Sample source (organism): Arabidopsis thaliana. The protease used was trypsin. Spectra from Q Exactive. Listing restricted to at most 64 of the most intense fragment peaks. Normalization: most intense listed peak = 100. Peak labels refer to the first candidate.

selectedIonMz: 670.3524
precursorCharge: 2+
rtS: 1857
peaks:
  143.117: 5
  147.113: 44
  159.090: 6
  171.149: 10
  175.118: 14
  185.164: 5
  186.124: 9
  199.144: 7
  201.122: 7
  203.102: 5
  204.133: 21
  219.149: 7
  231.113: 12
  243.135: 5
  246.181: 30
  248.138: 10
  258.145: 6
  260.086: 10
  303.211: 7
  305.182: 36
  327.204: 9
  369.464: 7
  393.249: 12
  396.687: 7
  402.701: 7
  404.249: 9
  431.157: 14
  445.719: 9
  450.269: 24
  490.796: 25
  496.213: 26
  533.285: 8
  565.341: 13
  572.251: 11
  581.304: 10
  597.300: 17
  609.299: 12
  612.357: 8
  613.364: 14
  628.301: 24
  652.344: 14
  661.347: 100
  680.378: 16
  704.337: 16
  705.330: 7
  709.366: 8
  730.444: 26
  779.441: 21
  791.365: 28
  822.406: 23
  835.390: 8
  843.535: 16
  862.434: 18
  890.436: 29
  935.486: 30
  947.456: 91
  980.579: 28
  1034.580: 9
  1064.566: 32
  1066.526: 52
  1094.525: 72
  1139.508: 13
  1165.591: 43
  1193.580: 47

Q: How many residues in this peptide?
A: Residue count: 11.

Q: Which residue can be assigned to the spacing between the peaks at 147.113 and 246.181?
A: Observed 99.068, residue mass 99.068, matched to valine (V).

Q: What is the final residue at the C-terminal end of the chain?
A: Lysine (K)

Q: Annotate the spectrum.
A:
147.113	y1 +K
246.181	y2 +V
393.249	y3 +F
450.269	y4 +G
628.301	b5
791.365	b6 +Y
890.436	b7 +V
445.719	b7(2+)
947.456	b8 +G
1094.525	b9 +F
597.300	b10(2+) +V
1165.591	y10-H2O
862.434	a7
1066.526	a9
661.347	precursor-H2O(2+)

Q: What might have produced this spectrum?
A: RDLNEYVGFVK, probability 99%

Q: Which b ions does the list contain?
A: b5, b6, b7, b8, b9 and b10.

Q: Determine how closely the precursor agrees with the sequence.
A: From the calculated m/z, 670.3539, an error of -2.2 ppm follows.